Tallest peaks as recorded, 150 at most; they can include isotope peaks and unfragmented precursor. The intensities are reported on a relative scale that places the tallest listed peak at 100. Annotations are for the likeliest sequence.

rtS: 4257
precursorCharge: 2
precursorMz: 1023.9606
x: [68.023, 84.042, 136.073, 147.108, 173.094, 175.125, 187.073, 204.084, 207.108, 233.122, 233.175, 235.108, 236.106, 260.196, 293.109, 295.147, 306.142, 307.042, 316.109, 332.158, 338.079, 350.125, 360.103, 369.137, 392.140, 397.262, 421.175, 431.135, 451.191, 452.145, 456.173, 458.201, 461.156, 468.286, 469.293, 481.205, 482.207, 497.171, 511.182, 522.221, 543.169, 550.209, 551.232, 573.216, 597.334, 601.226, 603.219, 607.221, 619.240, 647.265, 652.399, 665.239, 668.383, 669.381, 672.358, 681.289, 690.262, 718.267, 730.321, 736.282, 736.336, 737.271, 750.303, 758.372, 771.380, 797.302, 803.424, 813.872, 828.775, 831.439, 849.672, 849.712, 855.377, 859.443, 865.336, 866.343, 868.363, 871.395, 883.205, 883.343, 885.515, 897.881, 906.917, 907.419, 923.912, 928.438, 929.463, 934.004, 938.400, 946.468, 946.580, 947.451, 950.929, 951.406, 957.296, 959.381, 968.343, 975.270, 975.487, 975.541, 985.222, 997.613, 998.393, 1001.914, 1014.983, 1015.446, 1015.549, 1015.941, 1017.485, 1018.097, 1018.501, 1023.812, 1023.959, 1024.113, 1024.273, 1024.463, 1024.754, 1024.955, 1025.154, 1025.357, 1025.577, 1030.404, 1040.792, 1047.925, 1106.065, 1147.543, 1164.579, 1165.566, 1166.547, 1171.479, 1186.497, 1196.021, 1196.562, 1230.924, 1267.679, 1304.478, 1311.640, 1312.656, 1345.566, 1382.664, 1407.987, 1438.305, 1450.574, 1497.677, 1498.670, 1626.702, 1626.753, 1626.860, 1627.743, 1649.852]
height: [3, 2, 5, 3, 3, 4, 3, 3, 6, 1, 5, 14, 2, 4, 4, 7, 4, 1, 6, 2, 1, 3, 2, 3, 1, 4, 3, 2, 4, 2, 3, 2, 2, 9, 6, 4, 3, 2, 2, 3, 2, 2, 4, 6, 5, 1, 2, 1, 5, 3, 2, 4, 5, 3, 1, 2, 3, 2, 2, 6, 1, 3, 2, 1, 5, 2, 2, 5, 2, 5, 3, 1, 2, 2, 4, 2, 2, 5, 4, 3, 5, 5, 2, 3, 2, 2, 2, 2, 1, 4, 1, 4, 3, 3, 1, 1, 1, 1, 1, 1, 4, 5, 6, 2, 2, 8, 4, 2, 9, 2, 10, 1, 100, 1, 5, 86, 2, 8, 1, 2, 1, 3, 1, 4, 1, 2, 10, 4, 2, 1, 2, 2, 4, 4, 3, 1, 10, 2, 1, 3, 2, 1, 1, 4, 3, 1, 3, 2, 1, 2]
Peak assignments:
- y2 +LK, 260.196
- y3 +H, 397.262
- y4 +A, 468.286
- y5 +E, 597.334
- y6 +A, 668.383
- y7 +Y, 831.439
- y8 +D, 946.468
- y9 +A, 1017.485
- y10 +F, 1164.579
- y11 +F, 1311.640
- y12 +A, 1382.664
- y13 +D, 1497.677
- y14 +E, 1626.753
- y14++, 813.872
- y15++ +D, 871.395
- y16++ +A, 906.917
- b2 +YA, 235.108
- b3 +A, 306.142
- b4 +D, 421.175
- b5 +E, 550.209
- b6 +D, 665.239
- b7 +A, 736.282
- b8 +F, 883.343
- b9 +F, 1030.404
- b13, 1450.574
- y8-H2O, 928.438
- y10-NH3, 1147.543
- b7-H2O, 718.267
- b8-H2O, 865.336
- a5, 522.221
- precursor-NH3++, 1015.446
- precursor++, 1023.959
- int. DED, 360.103
- int. DAFF, 481.205
- imm(Y), 136.073
- y4 isotope, 469.293
- y6 isotope, 669.381
- b8-H2O isotope, 866.343
- y16++ isotope, 907.419
- precursor-NH3++ isotope, 1015.941
- precursor++ isotope, 1024.463
- y13 isotope, 1498.670
- y14 isotope, 1627.743
Candidate: YAADEDAFFADYAEAHLK (99%)
Modifications: none
Formula: C94H127N21O31
Precursor mass error: +2.9 ppm
Share of listed intensity explained: 56%
Cleavages seen: 15 of 17
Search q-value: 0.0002
Neutral mass: 2045.907 Da
Stretches of unproven order: Y1-A2, L17-K18

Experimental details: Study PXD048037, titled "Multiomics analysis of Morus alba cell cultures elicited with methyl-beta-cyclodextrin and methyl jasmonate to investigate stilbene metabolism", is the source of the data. Taxon: Morus alba. Sample conditions: material: suspension culture cells; extract: total protein, phenol extraction, tryptic digest; time: 72 h. Proteins were cut into peptides with trypsin. The measurements used 6550 iFunnel Q-TOF LC/MS as the mass spectrometer and CID for fragmentation.